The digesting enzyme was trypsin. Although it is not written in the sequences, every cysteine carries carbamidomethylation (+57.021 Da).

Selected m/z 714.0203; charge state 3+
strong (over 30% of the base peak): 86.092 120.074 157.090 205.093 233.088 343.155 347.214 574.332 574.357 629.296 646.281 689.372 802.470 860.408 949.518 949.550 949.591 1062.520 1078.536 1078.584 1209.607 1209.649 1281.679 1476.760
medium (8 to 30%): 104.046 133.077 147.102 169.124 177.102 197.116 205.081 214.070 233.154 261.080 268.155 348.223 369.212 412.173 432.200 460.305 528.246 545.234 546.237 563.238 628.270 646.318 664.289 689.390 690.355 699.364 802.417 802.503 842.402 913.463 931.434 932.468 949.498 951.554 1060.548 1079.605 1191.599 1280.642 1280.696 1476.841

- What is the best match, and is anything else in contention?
  TMSSGVTPVAMEFLDNLSIK - 99%

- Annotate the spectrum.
  802.470 is y7, 949.550 is y8, 860.408 is b9, 574.357 is y5, 1078.584 is y9, 646.281 is b7-18, 1209.607 is y10, 1476.760 is y13, 563.238 is b6, 1280.642 is y11, 689.390 is y6, 528.246 is int. PVAME, 1060.548 is y9-18, 690.355 is y12(2+), 1191.599 is y10-18, 931.434 is b10, 842.402 is b9-18, 369.212 is int. TPVA, 664.289 is b7, 545.234 is b6-18, 460.305 is y4

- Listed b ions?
  b6, b7, b9 and b10.

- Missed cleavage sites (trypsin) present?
  None were missed.